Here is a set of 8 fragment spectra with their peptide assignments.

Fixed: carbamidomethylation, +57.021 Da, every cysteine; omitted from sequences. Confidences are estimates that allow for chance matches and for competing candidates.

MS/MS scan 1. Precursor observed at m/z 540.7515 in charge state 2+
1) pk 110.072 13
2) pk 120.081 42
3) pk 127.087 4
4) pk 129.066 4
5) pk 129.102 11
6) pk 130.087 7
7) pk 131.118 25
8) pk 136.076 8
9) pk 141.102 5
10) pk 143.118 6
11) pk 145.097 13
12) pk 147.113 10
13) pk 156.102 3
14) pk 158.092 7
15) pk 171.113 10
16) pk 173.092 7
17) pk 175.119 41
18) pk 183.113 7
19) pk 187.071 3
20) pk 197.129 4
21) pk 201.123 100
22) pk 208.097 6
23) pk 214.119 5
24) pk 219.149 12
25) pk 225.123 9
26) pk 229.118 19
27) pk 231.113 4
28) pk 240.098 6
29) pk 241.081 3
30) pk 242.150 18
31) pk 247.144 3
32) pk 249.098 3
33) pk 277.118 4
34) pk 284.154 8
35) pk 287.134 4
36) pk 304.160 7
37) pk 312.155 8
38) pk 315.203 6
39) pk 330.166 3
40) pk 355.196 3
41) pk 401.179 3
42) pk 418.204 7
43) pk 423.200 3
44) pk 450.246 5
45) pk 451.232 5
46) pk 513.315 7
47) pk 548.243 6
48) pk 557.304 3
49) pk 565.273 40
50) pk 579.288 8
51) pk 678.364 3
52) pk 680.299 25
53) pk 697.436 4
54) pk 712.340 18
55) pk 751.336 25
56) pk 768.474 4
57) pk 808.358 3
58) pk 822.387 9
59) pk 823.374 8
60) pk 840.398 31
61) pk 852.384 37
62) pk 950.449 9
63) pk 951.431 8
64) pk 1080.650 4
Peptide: DLTADNFER (confidence 0.99)
Modified residues: none; Bonds covered: 7 of 8
Peak assignments:
175.119,y1
304.160,y2
451.232,y3
565.273,y4
680.299,y5
751.336,y6
852.384,y7
229.118,b2
330.166,b3
158.092,y1-NH3
287.134,y2-NH3
548.243,y4-NH3
312.155,b3-H2O
201.123,a2
145.097,int. TA-CO
173.092,int. TA
187.071,int. AD
277.118,int. FE
120.081,imm(F)

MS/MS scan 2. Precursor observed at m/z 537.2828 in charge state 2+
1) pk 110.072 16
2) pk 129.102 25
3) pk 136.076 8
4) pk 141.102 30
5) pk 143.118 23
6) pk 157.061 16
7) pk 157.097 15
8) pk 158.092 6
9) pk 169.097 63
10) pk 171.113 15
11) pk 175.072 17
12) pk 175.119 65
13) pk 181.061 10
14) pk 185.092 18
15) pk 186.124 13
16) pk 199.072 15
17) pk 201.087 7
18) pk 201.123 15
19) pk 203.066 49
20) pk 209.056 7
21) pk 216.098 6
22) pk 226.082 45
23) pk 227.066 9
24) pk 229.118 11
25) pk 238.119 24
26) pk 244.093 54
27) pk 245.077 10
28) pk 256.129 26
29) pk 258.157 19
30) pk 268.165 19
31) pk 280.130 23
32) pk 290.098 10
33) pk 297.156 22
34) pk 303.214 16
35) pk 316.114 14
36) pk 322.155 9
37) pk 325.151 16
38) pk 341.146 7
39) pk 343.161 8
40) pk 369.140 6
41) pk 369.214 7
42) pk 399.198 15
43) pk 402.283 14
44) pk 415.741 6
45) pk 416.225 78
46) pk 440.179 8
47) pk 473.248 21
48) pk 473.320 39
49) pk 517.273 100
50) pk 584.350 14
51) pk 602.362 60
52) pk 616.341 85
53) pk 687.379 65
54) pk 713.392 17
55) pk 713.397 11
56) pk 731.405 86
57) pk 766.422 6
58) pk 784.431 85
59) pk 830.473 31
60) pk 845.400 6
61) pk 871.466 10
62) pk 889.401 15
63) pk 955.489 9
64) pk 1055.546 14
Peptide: ENVEEAVKR (confidence 0.99)
Modified residues: none; Bonds covered: 7 of 8
Peak assignments:
175.119,y1
303.214,y2
402.283,y3
473.320,y4
602.362,y5
731.405,y6
830.473,y7
415.741,y7^2+
244.093,b2
343.161,b3
158.092,y1-NH3
584.350,y5-H2O
713.392,y6-H2O
226.082,b2-H2O
227.066,b2-NH3
325.151,b3-H2O
216.098,a2

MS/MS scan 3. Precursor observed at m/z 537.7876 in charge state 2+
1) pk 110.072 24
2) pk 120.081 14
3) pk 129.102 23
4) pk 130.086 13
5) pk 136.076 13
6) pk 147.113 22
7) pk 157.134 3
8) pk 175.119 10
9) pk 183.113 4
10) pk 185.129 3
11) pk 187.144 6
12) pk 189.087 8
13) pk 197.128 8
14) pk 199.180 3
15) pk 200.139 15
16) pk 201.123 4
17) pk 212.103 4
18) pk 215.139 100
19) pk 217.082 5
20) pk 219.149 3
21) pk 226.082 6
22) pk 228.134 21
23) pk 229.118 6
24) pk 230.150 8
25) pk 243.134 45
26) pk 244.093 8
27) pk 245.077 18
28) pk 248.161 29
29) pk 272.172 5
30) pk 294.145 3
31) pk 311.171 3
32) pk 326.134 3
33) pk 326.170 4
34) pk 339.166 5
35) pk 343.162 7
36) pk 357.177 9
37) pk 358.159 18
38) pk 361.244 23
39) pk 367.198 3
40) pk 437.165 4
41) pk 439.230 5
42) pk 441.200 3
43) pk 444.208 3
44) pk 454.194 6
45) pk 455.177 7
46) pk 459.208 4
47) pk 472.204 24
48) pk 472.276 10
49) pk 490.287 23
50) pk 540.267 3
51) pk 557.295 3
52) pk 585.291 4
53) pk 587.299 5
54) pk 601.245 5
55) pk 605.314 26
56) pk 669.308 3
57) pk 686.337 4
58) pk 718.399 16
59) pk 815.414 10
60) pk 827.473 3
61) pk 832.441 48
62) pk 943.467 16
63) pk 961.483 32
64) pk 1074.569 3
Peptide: IENLDELTK (confidence 0.99)
Modified residues: none; Bonds covered: 8 of 8; Protein match: Dynein axonemal assembly factor 1 homolog (LOC118272041, A0A9R0EM61); Position in protein: 227-235; Taxon: Spodoptera frugiperda
Peak assignments:
147.113,y1
248.161,y2
361.244,y3
490.287,y4
605.314,y5
718.399,y6
832.441,y7
961.483,y8
243.134,b2
357.177,b3
585.291,b5
129.102,y1-H2O
130.086,y1-NH3
230.150,y2-H2O
472.276,y4-H2O
587.299,y5-H2O
815.414,y7-NH3
943.467,y8-H2O
339.166,b3-H2O
215.139,a2
557.295,a5
1074.569,parent
200.139,int. NL-CO
201.123,int. LD-CO
217.082,int. DE-CO
226.082,int. EN-H2O
228.134,int. NL
229.118,int. LD
244.093,int. EN
245.077,int. DE
343.162,int. NLD
358.159,int. LDE
459.208,int. DELT
472.204,int. ENLD

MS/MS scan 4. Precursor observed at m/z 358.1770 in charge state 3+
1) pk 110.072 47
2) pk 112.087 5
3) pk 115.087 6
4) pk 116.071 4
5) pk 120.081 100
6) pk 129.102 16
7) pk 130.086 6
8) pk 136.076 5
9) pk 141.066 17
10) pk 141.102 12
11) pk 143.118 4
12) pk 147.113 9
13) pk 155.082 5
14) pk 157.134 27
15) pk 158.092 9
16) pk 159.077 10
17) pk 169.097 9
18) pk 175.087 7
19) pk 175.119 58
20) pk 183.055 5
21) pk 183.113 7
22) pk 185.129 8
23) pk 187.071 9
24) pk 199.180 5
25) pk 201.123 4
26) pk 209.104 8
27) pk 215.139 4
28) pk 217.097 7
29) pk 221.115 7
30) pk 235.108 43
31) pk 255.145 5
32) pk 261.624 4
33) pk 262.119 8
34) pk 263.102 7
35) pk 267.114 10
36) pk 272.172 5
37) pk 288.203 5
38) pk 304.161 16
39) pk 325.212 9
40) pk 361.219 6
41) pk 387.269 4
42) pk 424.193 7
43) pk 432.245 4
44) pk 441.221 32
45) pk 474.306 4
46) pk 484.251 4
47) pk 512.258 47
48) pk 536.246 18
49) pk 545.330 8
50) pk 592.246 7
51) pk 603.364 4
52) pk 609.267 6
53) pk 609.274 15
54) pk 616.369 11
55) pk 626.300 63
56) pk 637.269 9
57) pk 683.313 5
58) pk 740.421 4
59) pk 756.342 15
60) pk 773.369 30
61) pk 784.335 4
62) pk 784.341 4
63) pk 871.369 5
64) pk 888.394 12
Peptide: LADFNAHER (confidence 0.99)
Modified residues: none; Bonds covered: 7 of 8
Peak assignments:
175.119,y1
304.161,y2
441.221,y3
221.115,y3^2+
512.258,y4
626.300,y5
773.369,y6
888.394,y7
185.129,b2
158.092,y1-NH3
424.193,y3-NH3
609.274,y5-NH3
756.342,y6-NH3
871.369,y7-NH3
157.134,a2
159.077,int. AD-CO
187.071,int. AD
209.104,int. AH
235.108,int. DF-CO
262.119,int. FN
263.102,int. DF
110.072,imm(H)
112.087,imm(R-NH3)
120.081,imm(F)

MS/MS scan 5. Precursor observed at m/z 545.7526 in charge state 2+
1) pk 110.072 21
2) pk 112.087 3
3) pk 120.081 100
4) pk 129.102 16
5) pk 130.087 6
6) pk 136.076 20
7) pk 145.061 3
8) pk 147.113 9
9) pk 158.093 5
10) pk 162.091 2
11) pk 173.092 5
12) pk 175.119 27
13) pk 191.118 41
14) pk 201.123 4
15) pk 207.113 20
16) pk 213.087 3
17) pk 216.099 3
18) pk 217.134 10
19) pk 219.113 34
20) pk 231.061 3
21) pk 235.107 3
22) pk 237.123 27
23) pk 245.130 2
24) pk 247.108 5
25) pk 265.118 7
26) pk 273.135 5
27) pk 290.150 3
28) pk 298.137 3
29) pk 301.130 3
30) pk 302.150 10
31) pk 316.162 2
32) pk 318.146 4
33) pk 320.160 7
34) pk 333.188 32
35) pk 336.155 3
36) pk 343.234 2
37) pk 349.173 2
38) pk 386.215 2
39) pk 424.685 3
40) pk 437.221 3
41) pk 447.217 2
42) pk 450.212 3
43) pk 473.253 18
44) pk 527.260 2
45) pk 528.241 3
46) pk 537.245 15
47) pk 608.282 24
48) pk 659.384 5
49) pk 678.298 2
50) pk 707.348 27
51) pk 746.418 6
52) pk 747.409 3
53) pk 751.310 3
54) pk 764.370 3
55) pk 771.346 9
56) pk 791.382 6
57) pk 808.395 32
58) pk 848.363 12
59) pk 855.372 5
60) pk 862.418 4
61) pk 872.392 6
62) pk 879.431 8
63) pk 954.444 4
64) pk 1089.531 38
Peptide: FATYASQM[+15.9949]R (confidence 0.99)
Modified residues: oxidation on M8; Bonds covered: 6 of 8; Protein match: SFRICE_000445 (LOC118262710, A0A2H1WSU8); Position in protein: 166-174; Taxon: Spodoptera frugiperda
Peak assignments:
175.119,y1
450.212,y3
537.245,y4
608.282,y5
771.346,y6
872.392,y7
219.113,b2
320.160,b3
158.093,y1-NH3
386.215,y3-CH4SO
707.348,y6-CH4SO
808.395,y7-CH4SO
855.372,y7-NH3
879.431,y8-CH4SO
302.150,b3-H2O
191.118,a2
173.092,int. AT
207.113,int. YA-CO
216.099,int. SQ
235.107,int. YA
237.123,int. TY-CO
247.108,int. TY-H2O
265.118,int. TY
318.146,int. ATY-H2O
336.155,int. ATY
112.087,imm(R-NH3)
120.081,imm(F)
136.076,imm(Y)

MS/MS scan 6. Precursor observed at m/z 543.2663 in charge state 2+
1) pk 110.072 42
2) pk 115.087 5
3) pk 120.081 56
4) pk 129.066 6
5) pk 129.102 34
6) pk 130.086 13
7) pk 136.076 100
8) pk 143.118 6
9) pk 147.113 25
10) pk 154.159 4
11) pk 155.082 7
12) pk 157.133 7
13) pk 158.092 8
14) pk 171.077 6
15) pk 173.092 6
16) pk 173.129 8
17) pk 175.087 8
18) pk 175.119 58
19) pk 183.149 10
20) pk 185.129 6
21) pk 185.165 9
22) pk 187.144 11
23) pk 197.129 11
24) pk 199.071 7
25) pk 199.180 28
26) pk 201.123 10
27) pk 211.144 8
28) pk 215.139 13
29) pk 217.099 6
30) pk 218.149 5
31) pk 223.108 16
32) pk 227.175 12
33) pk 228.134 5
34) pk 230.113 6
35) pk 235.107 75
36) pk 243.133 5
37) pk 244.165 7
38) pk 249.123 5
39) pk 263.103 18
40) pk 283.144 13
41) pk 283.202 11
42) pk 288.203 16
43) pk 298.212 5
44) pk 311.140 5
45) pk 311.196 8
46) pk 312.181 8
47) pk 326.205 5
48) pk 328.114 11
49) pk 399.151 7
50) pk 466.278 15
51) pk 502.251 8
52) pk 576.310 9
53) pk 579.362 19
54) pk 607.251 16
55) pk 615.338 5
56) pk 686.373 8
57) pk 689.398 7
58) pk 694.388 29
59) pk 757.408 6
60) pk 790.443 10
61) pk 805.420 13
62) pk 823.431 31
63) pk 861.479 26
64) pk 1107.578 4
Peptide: DFEDIYKR (confidence 0.99)
Modified residues: none; Bonds covered: 5 of 7
Peak assignments:
175.119,y1
466.278,y3
579.362,y4
694.388,y5
823.431,y6
263.103,b2
158.092,y1-NH3
805.420,y6-H2O
235.107,a2
120.081,imm(F)
136.076,imm(Y)

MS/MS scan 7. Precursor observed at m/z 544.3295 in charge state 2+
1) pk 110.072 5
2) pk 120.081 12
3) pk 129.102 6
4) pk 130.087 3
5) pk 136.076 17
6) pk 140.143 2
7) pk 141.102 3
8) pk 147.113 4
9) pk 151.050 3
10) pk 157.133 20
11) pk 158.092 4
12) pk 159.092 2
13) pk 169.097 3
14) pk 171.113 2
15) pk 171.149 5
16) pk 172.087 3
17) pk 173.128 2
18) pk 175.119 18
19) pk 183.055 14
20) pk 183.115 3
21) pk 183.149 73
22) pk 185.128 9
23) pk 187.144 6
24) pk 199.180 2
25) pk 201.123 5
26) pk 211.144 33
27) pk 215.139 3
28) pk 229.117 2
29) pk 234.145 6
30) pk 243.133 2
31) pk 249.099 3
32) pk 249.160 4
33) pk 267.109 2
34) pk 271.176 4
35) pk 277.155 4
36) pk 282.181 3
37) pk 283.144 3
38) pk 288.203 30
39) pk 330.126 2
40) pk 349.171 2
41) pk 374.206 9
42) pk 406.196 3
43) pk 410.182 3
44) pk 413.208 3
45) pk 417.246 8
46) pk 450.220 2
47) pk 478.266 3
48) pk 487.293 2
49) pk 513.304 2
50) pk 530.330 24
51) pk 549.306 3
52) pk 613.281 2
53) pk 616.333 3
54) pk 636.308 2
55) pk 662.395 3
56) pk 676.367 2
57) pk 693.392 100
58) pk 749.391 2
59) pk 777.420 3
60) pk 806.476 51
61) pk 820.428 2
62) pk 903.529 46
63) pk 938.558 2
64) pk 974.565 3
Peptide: LAPLYLELR (confidence 0.99)
Modified residues: none; Bonds covered: 8 of 8
Peak assignments:
175.119,y1
288.203,y2
417.246,y3
530.330,y4
693.392,y5
806.476,y6
903.529,y7
974.565,y8
185.128,b2
282.181,b3
158.092,y1-NH3
271.176,y2-NH3
513.304,y4-NH3
676.367,y5-NH3
157.133,a2
141.102,int. AP-CO
169.097,int. AP
183.149,int. PL-CO
211.144,int. PL
215.139,int. LE-CO
243.133,int. LE
249.160,int. LY-CO
277.155,int. LY
374.206,int. PLY
406.196,int. YLE
487.293,int. PLYL
616.333,int. PLYLE
136.076,imm(Y)

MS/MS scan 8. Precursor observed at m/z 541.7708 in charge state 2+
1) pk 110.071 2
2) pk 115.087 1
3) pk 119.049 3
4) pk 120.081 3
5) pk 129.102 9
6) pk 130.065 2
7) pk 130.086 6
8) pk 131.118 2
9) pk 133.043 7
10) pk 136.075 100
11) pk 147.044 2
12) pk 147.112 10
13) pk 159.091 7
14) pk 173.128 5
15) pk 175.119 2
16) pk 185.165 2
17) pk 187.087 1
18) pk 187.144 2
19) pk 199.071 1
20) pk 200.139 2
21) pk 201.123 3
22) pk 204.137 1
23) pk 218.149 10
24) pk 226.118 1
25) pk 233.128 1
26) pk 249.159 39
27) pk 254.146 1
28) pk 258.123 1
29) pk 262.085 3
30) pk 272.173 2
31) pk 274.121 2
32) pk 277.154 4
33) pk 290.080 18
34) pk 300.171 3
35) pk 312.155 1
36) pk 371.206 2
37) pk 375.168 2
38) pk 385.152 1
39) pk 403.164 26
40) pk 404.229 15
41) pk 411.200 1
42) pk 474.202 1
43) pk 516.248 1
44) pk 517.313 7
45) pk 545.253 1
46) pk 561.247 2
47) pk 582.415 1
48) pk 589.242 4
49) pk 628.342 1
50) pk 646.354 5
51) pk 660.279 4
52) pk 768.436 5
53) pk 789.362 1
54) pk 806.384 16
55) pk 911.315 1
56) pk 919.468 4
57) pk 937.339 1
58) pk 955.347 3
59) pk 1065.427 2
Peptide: YLCELWAK (confidence 0.99)
Modified residues: only the fixed ones; Bonds covered: 7 of 7
Peak assignments:
147.112,y1
218.149,y2
404.229,y3
517.313,y4
646.354,y5
806.384,y6
919.468,y7
277.154,b2
129.102,y1-H2O
130.086,y1-NH3
200.139,y2-H2O
201.123,y2-NH3
628.342,y5-H2O
789.362,y6-NH3
249.159,a2
258.123,int. WA
262.085,int. CE-CO
272.173,int. LW-CO
274.121,int. LC
290.080,int. CE
300.171,int. LW
371.206,int. LWA
385.152,int. LCE-H2O
403.164,int. LCE
516.248,int. LCEL
589.242,int. CELW
133.043,imm(C(cam))
136.075,imm(Y)
159.091,imm(W)

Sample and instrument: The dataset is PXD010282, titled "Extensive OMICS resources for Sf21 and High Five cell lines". The study covers Spodoptera frugiperda and Trichoplusia ni. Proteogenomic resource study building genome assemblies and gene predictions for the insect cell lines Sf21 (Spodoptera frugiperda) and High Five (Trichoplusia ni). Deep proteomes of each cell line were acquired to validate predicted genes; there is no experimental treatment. Experimental condition: strain: Sf21; material: cells; extract: tryptic peptides, high pH reversed-phase prefractionated; method: MaxQuant Andromeda peak list, HCD FTMS. Proteins were cut into peptides with trypsin. Fragments with a clear isotope pattern were recalculated as singly charged ions.